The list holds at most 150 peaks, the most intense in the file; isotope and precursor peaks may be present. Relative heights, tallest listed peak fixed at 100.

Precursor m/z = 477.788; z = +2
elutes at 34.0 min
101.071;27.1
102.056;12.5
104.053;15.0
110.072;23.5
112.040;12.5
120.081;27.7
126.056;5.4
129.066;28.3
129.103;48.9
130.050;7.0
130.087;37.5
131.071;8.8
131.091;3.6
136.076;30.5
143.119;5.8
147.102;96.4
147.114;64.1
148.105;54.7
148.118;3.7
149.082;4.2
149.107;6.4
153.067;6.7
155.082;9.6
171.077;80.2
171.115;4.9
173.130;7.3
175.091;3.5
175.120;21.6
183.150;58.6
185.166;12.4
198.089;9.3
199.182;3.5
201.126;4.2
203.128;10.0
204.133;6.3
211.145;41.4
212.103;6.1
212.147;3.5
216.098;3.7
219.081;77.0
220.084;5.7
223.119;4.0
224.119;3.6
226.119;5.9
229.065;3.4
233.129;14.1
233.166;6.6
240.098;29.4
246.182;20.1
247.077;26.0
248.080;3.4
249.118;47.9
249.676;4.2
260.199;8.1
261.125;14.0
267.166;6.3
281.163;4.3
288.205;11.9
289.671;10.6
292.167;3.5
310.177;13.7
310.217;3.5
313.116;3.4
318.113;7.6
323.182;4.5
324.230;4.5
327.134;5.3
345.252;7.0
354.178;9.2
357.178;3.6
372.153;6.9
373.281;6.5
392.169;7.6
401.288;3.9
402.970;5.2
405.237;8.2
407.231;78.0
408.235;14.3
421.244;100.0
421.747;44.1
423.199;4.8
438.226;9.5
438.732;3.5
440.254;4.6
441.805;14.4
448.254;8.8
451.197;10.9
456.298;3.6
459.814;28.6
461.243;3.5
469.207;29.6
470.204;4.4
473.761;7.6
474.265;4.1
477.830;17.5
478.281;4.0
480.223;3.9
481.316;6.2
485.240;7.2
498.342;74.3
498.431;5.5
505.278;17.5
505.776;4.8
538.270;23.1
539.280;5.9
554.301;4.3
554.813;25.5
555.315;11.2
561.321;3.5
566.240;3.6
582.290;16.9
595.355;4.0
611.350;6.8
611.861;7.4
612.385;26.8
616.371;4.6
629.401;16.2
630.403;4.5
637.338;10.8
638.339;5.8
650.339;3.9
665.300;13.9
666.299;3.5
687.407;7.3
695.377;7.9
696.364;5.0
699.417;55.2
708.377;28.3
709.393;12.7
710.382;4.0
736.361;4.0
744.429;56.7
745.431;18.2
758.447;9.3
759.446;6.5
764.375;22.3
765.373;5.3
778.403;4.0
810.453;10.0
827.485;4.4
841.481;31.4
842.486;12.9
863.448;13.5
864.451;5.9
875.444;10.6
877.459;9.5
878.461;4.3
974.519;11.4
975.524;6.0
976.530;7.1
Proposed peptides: {"IPGAQDIIK": "99%"}
Calculated monoisotopic mass: 953.5546 Da; Intensity explained: 28%; Bonds covered: 7 of 8; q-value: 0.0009; Protein: Cytochrome B translational activator CBS2 (CBS2, P14905); Organism: Saccharomyces cerevisiae; Precursor neutral mass: 953.561 Da
Fragment annotation: 101.071 imm. Q; 129.103 y1-H2O+; 130.087 y1-NH3+; 131.091 y1-NH3+ isotope; 147.114 y1+; 148.118 y1+ isotope; 183.150 a2+; 211.145 b2+; 212.147 b2+ isotope; 226.119 internal-PGA; 260.199 y2+; 354.178 internal-PGAQ; 357.178 internal-QDI; 372.153 internal-GAQD; 373.281 y3+; 421.244 y8++; 421.747 y8++ isotope; 469.207 internal-PGAQD; 582.290 b6+; 616.371 y5+; 687.407 y6+; 695.377 b7+; 744.429 y7+; 745.431 y7+ isotope; 841.481 y8+; 842.486 y8+ isotope
Looks chimeric with: DMAVMPYK (2+, m/z 477.73): 247.077 b2+; 310.177 y2+; 318.113 b3+; 407.231 y3+; 538.270 y4+; 637.338 y5+; 708.377 y6+

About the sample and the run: Taxonomy: Saccharomyces cerevisiae. The sample: material: mitochondria; genotype: fmp40 deletion; method: Orbitrap Exploris 480, DDA positive mode. Proteins were subjected to digestion with trypsin. Precursors were fragmented using HCD.